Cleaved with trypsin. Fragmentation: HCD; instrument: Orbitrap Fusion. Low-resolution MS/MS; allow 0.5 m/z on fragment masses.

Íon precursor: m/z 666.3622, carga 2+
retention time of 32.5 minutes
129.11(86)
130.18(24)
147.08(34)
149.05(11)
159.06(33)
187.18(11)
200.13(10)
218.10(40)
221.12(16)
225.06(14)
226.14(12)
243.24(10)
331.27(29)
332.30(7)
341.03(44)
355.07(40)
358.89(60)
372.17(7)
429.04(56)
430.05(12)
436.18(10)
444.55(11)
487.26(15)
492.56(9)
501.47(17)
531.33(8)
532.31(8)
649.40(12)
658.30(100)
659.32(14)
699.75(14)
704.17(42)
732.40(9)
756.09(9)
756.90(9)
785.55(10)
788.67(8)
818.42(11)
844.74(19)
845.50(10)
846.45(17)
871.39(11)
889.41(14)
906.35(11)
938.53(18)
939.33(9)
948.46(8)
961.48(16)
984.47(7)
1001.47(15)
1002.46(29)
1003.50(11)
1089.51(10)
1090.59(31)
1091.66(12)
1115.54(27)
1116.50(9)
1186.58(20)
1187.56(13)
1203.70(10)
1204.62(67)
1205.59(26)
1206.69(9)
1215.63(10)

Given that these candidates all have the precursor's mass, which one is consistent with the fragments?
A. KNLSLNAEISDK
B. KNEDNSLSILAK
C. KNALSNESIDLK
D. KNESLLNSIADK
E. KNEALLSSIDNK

Chosen: B (KNEDNSLSILAK). Matching b and y ions: 8 for A, 13 for B, 8 for C, 5 for D and 8 for E.

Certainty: secure, 99%
Ion assignments: 658.30 (precursor-NH3^2+) | 129.11 (y1-H2O) | 218.10 (y2) | 355.07 (b3-NH3) | 147.08 (y1) | 331.27 (y3) | 1186.58 (y11-NH3) | 501.47 (b9^2+) | 1001.47 (b9) | 487.26 (b4) | 225.06 (b2-H2O) | 1187.56 (y11-NH3 isotope) | 871.39 (b8-NH3) | 243.24 (b2) | 1089.51 (y10) | 200.13 (y2-H2O) | 1203.70 (y11) | 531.33 (y5) | 372.17 (b3) | 984.47 (b9-NH3)